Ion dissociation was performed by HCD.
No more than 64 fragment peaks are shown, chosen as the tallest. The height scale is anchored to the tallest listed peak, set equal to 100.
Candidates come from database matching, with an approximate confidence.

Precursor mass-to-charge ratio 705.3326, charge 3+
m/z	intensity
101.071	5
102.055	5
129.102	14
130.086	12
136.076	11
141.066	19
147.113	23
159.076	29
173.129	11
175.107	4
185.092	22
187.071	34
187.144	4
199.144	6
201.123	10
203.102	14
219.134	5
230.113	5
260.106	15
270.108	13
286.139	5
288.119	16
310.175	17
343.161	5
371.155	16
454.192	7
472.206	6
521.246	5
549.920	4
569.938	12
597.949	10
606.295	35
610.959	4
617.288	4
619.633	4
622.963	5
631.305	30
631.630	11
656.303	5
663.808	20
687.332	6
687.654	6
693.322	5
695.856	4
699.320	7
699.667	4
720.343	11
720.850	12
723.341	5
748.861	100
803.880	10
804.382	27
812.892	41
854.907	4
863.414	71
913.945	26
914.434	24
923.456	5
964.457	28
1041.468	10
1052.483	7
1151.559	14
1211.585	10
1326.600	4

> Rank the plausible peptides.
GETTTQGLDGLSERC[Carbamidomethyl]AQYK
Confidence in the match: almost certain, 99%
Alternatives: n/a

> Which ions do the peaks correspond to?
[(101.071, "imm Q"), (102.055, "imm E"), (129.102, "y1-H2O"), (130.086, "y1-NH3"), (136.076, "imm Y"), (147.113, "y1"), (159.076, "a2"), (173.129, "int(LS-CO)"), (175.107, "int(TT-CO)"), (185.092, "int(TT-H2O)"), (187.071, "b2"), (201.123, "int(LS)"), (203.102, "int(TT)"), (230.113, "int(TQ)"), (270.108, "b3-H2O"), (286.139, "int(GLD)"), (288.119, "b3"), (310.175, "y2"), (343.161, "int(GLDG)"), (371.155, "b4-H2O"), (472.206, "b5-H2O"), (521.246, "y8++"), (606.295, "y10++"), (663.808, "y11++"), (699.320, "precursor-H2O+++"), (699.667, "precursor-NH3+++"), (720.343, "y12++"), (720.850, "y12++ isotope"), (723.341, "b14++"), (748.861, "y13++"), (803.880, "y14-H2O++"), (804.382, "y14-NH3++"), (812.892, "y14++"), (854.907, "y15-NH3++"), (863.414, "y15++"), (913.945, "y16++"), (964.457, "y17++"), (1041.468, "y8"), (1211.585, "y10"), (1326.600, "y11")]

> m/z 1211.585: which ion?
mz=1211.585; ion=y10; description=the last 10 residues (GLSERCAQYK), charge 1+